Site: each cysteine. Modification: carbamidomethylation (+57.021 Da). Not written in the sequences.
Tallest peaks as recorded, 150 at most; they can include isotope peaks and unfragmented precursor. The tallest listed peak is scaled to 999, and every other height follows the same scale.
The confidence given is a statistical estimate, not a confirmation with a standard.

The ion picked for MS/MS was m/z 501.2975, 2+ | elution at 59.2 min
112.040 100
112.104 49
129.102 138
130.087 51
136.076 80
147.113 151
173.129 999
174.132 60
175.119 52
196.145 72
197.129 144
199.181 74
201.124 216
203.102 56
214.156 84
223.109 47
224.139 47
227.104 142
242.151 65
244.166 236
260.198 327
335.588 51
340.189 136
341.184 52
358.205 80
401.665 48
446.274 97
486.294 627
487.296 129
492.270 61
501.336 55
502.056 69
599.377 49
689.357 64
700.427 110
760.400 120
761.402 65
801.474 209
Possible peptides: {"SLTTIPELK": "near certain, 99%"}
Matched intensity: 65%
Backbone bonds with an ion: 6 of 8
Order not fixed by the main ion series: S1-L2, P6-E7
Fragment annotation:
m/z 129.102: y1-H2O
m/z 130.087: y1-NH3
m/z 147.113: y1
m/z 173.129: a2
m/z 174.132: a2 isotope
m/z 201.124: b2
m/z 203.102: internal TT
m/z 227.104: internal PE
m/z 260.198: y2
m/z 340.189: internal IPE
m/z 486.294: y4
m/z 487.296: y4 isotope
m/z 599.377: y5
m/z 700.427: y6
m/z 801.474: y7

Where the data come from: The sample originates from Homo sapiens. Experimental condition: strain: OSU-CLL; material: cells; treatment: alkyne-tagged analog 19; time: 2 h; extract: click-chemistry biotin azide streptavidin pull-down, tryptic digest. For digestion, trypsin was used. MS instrument: Orbitrap Fusion Lumos | fragmentation: HCD.